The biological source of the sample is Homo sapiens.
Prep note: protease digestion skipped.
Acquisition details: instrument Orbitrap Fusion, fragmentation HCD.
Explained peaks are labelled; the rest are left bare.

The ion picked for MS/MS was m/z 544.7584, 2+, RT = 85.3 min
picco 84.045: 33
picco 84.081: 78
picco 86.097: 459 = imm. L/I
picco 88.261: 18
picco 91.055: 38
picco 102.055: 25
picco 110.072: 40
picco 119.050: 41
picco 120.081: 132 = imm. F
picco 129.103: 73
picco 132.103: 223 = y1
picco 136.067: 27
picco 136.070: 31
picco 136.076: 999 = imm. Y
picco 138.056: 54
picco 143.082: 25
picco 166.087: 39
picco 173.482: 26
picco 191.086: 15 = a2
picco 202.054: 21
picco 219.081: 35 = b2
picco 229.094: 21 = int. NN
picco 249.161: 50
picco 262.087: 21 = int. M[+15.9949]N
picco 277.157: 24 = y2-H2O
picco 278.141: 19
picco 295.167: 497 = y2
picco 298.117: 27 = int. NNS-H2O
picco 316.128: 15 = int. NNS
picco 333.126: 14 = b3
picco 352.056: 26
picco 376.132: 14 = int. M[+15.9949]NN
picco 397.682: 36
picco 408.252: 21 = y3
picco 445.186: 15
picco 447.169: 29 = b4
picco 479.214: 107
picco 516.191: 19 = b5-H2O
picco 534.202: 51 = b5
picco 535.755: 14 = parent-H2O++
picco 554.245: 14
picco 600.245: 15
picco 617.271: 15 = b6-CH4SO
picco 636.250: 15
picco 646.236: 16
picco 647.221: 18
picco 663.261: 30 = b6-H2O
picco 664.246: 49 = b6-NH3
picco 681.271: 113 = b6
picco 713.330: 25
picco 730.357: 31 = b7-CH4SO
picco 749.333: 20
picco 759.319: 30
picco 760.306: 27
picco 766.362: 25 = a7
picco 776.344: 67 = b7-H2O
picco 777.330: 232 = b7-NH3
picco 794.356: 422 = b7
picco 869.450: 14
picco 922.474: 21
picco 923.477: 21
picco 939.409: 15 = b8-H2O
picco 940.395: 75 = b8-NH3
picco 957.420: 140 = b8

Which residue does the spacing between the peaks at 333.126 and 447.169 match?
Taking the difference yields 114.043, in agreement with asparagine (N), residue mass 114.043.

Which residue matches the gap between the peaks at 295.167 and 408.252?
The gap equals 113.085 and corresponds to leucine or isoleucine (L/I), which has a residue mass of 113.084.

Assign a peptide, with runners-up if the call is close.
AM[+15.9949]NNSFIYI
Estimated probability: 0.99

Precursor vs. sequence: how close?
Theoretical m/z 544.7577; mass error +1.3 ppm.

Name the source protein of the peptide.
Bridge-like lipid transfer protein family member 2 (BLTP2, Q14667), residues 2110 to 2118.